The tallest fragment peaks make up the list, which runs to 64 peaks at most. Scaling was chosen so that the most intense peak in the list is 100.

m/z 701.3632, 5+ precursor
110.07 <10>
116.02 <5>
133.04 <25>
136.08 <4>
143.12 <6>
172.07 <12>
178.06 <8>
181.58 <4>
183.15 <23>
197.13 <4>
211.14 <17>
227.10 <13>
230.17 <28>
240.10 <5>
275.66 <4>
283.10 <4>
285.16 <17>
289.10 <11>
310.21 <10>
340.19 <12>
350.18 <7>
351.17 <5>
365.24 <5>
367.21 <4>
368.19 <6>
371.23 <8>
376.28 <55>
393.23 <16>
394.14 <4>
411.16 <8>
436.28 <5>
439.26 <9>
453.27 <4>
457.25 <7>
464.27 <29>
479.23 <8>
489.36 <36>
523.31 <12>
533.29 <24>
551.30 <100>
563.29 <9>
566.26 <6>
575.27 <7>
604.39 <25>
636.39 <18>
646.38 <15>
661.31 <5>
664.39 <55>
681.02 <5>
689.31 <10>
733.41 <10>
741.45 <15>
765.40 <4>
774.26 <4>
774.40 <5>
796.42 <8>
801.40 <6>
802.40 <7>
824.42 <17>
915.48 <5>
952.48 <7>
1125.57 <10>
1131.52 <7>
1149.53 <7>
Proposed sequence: (+229.16)-YASIC(+57.02)QQNGIVPIVEPEILPDGDHDLK(+229.16) and an aluminium ion in place of three protons (+23.958 Da), position not fixed by the fragments [90%]
Measured neutral mass: 3501.780 Da
Ions assigned: 110.07 -> Imm-H; 133.04 -> Imm-C(cam); 136.08 -> Imm-Y; 172.07 -> NG internal; 183.15 -> PI-CO internal; 197.13 -> VP internal; 211.14 -> PI internal; 227.10 -> EP internal; 230.17 -> cleaved tag; 285.16 -> NGI internal; 289.10 -> C(+57.02)Q internal; 310.21 -> IVP internal; 340.19 -> PEI internal; 365.24 -> a1; 371.23 -> y4^2; 376.28 -> y1; 393.23 -> b1; 436.28 -> a2; 439.26 -> PIVE internal; 453.27 -> PEIL internal; 457.25 -> y6^2; 464.27 -> b2; 489.36 -> y2; 523.31 -> a3; 533.29 -> b3-H2O; 551.30 -> b3; 566.26 -> y8-H2O^2; 575.27 -> y8^2; 604.39 -> y3; 636.39 -> a4; 646.38 -> b4-H2O; 664.39 -> b4; 689.31 -> PEILPD(+23.96) internal; 741.45 -> y4; 796.42 -> a5; 801.40 -> y12^2; 824.42 -> b5; 952.48 -> b6; 1131.52 -> y8-H2O; 1149.53 -> y8

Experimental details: The sample was taken from Mus musculus. The study asks how loss of the kinases NDR1 and NDR2 in neurons affects brain proteostasis, endocytosis and autophagy. Hippocampi from five neuron-specific Ndr1/2 double knockout mice and five control littermates at postnatal day 20 were TMT 10-plex labelled and analysed for total proteome and phosphoproteome. Only two runs are deposited: one high-pH fraction of the total proteome acquired with two fragmentation methods. The sample: strain: C57BL/6J background; material: hippocampus; time: postnatal day 20; extract: total proteome (phospho-enrichment flow-through), high-pH reversed-phase fraction; tmt mix: 5 control and 5 Ndr1/2 double knockout hippocampi; fraction: high-pH fraction 4. The protease here was trypsin. The mass spectrometer used was Orbitrap Eclipse, with HCD as the fragmentation method.